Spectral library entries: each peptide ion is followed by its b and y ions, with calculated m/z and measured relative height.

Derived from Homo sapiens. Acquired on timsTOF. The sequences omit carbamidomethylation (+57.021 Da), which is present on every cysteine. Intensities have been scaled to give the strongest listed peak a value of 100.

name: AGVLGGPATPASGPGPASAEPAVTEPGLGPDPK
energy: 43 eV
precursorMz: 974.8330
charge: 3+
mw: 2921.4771
MZ: [455.237, 639.340, 623.351, 513.267, 909.468, 455.261, 244.166, 892.489, 979.521, 1010.515, 724.399, 1445.738, 1190.616, 780.425, 1109.584, 1477.753, 626.351, 1645.818, 1036.542, 1277.674]
intensity: [100, 53, 52, 49, 42, 34, 30, 28, 28, 26, 25, 25, 24, 23, 21, 21, 20, 20, 19, 13]
ion: ["y9 2+", "y13 2+", "b8", "y5", "y9", "b6", "y2", "b11", "b12", "y10", "b9", "b18", "b15", "y8", "y11", "y15", "y6", "b20", "b13", "y13"]

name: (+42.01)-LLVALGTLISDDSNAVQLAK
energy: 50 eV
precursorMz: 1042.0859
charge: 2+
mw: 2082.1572
MZ: [269.186, 439.292, 1373.727, 1147.559, 710.445, 629.398, 1260.643, 552.376]
intensity: [100, 96, 91, 70, 46, 35, 31, 28]
ion: ["b2", "b4", "y13", "y11", "b7", "y6", "y12", "b5"]

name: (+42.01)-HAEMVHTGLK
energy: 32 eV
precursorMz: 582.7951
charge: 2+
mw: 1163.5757
MZ: [914.476, 747.324, 555.325, 418.266, 251.114, 785.434, 905.393, 511.197, 317.218, 654.393, 610.265, 848.372, 985.514, 1018.477, 380.156]
intensity: [100, 77, 48, 37, 29, 29, 29, 27, 27, 27, 21, 19, 14, 12, 9]
ion: ["y8", "b6", "y5", "y4", "b2", "y7", "b8", "b4", "y3", "y6", "b5", "b7", "y9", "b9", "b3"]

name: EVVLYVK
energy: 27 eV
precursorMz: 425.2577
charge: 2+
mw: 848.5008
MZ: [522.329, 621.397, 409.245, 246.181, 328.187, 441.271, 720.465]
intensity: [100, 50, 36, 24, 12, 10, 5]
ion: ["y4", "y5", "y3", "y2", "b3", "b4", "y6"]

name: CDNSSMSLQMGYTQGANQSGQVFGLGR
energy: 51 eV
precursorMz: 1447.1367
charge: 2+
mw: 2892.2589
MZ: [232.140, 776.441, 895.328, 1154.427, 1023.387, 549.314, 1374.512, 1162.596, 1290.655]
intensity: [100, 83, 56, 52, 48, 43, 39, 30, 26]
ion: ["y2", "y7", "b8", "b10", "b9", "y5", "b12", "y11", "y13"]

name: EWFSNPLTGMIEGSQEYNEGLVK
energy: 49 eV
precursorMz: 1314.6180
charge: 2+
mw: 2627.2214
MZ: [874.409, 545.329, 975.457, 951.478, 1163.519, 659.372, 1549.699, 1405.646, 550.230, 1653.779]
intensity: [100, 88, 67, 66, 60, 55, 46, 42, 41, 33]
ion: ["b7", "y5", "b8", "y8", "b10", "y6", "b14", "b12", "b4", "y15"]

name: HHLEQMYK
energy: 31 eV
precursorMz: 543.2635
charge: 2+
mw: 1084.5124
MZ: [275.125, 811.402, 645.310, 939.414, 569.275, 441.217, 776.351, 388.209, 948.461, 310.176, 517.252, 698.318]
intensity: [100, 59, 55, 51, 50, 41, 37, 33, 32, 28, 23, 23]
ion: ["b2", "y6", "b5", "b7", "y4", "y3", "b6", "b3", "y7", "y2", "b4", "y5"]

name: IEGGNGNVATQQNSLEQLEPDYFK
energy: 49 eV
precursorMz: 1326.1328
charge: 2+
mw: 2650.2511
MZ: [1039.510, 798.367, 1041.496, 669.324, 457.245, 1483.714, 1368.668]
intensity: [100, 96, 91, 70, 66, 50, 48]
ion: ["y8", "y6", "b11", "y5", "y3", "b15", "y11"]

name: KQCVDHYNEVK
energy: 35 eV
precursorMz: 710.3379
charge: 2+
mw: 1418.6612
MZ: [417.191, 631.287, 516.260, 1174.495, 789.389, 1163.515, 1273.563, 904.416, 1003.484, 1291.574]
intensity: [100, 82, 75, 51, 43, 43, 40, 36, 26, 26]
ion: ["b3", "b5", "b4", "b9", "y6", "y9", "b10", "y7", "y8", "y10"]

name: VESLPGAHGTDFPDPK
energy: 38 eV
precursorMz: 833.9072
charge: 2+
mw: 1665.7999
MZ: [603.314, 316.150, 1013.469, 876.410, 244.166, 1064.501, 359.193, 654.346, 791.405, 456.245, 1423.649, 1238.580, 1141.527, 1308.622]
intensity: [100, 98, 98, 73, 66, 58, 49, 49, 47, 44, 43, 39, 34, 34]
ion: ["y5", "b3", "y9", "y8", "y2", "b11", "y3", "b7", "b8", "y4", "b14", "y12", "y11", "b13"]

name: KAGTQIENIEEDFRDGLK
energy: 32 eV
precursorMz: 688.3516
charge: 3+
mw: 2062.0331
MZ: [932.458, 873.918, 853.423, 789.394, 1464.697, 317.218, 588.346, 478.264, 958.971, 668.331, 903.947, 967.976, 902.429, 735.415, 486.267, 1108.527, 955.521, 979.484]
intensity: [100, 87, 82, 75, 74, 72, 69, 66, 56, 54, 54, 53, 52, 34, 31, 29, 27, 19]
ion: ["y16 2+", "b15 2+", "y14 2+", "y13 2+", "y12", "y3", "y5", "b9 2+", "b17 2+", "y11 2+", "y15 2+", "y17 2+", "b16 2+", "y6", "b5", "y9", "b9", "y8"]

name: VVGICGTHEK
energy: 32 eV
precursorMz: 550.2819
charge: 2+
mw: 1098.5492
MZ: [901.420, 731.314, 571.283, 529.280, 256.166, 953.451, 1000.488, 276.155, 824.408, 844.398, 413.214, 514.262]
intensity: [100, 91, 60, 42, 33, 27, 23, 18, 18, 12, 9, 7]
ion: ["y8", "y6", "y5", "b5", "b3", "b9", "y9", "y2", "b8", "y7", "y3", "y4"]

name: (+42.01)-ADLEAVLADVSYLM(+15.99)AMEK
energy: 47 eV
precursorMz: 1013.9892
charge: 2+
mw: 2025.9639
MZ: [542.246, 471.209, 1202.543, 641.314, 625.268, 901.416, 1386.664, 342.166, 825.435, 754.398, 738.352, 988.448, 1273.580]
intensity: [100, 25, 21, 18, 17, 14, 13, 13, 12, 12, 8, 7, 6]
ion: ["b5", "b4", "y10", "b6", "y5", "y7", "y12", "b3", "b8", "b7", "y6", "y8", "y11"]